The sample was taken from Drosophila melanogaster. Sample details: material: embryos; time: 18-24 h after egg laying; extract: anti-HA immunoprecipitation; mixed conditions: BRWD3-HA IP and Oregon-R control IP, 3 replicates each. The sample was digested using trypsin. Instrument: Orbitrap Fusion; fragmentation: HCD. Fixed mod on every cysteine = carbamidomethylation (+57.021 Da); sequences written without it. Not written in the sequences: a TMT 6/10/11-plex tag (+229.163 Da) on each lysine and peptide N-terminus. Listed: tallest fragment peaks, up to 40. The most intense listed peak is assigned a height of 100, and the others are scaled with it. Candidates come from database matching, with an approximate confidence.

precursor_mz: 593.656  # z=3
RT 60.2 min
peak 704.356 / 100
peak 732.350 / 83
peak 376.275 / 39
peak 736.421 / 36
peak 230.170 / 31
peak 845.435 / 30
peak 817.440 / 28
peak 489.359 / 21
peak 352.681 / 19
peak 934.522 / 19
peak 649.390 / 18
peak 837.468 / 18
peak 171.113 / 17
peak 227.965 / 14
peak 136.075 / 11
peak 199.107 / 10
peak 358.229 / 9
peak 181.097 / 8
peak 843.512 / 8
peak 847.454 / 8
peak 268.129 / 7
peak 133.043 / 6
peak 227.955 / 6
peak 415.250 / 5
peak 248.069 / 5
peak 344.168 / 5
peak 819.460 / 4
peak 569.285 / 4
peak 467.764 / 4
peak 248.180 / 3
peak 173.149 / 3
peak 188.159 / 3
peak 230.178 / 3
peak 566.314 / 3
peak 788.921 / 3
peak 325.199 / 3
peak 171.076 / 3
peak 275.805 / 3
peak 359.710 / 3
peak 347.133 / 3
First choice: QGN(-17.03)GYIPTSCLK
Certainty: 75%
Alternative assignments: -
Neutral mass: 1777.946 Da
Labelled peaks: 133.04: imm. C(cam) | 136.08: imm. Y | 171.11: internal-PT-28 | 181.10: internal-PT-18 | 199.11: internal-PT | 230.17: cleaved tag | 248.07: internal-SC | 325.20: y3^2 | 358.23: b1 | 359.71: y4-18^2 | 376.28: y1 | 415.25: b2 | 467.76: y6^2 | 489.36: y2 | 569.29: b4 | 649.39: y3 | 704.36: a5 | 732.35: b5 | 736.42: y4 | 817.44: a6 | 819.46: y5-18 | 837.47: y5 | 845.44: b6 | 934.52: y6